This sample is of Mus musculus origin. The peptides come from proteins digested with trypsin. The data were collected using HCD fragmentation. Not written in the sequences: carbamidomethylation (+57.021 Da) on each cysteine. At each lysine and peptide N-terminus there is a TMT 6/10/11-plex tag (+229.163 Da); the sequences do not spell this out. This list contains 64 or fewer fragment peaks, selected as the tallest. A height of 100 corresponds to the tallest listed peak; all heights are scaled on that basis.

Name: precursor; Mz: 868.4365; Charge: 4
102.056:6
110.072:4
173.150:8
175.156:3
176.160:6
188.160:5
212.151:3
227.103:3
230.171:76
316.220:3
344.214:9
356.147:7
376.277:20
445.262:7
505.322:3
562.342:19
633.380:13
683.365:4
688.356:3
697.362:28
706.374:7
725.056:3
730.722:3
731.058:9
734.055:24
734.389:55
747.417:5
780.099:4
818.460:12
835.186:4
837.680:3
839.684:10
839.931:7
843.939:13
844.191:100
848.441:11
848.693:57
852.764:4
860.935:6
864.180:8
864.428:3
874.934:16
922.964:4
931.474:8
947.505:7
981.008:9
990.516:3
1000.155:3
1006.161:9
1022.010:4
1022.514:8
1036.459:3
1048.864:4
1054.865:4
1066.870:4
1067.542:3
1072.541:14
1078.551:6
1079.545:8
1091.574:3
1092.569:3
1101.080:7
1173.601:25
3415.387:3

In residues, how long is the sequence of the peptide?
Number of residues: 24.

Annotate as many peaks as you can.
230.171 tag ion, 697.362 b8^2, 1173.601 y9, 376.277 y1, 562.342 y3, 874.934 b11^2, 633.380 y4, 843.939 p-H3PO4^4, 818.460 y6, 981.008 b13^2, 344.214 b1, 931.474 b12^2, 864.180 p-NH3^4, 706.374 b14^3, 356.147 internal PEE, 947.505 y7, 445.262 b2, 102.056 Imm-E, 747.417 y5, 922.964 b12-NH3^2, 864.428 p-NH3^4 13C, 1036.459 b7, 990.516 y16-H3PO4^2, 688.356 b8-H2O^2, 316.220 a1, 505.322 y2

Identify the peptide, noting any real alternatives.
{"NTCNSTEKPEELVRT[Phospho]PEEANAGEK": "99%"}

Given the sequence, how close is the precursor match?
+4.7 ppm, based on a calculated m/z of 868.4324.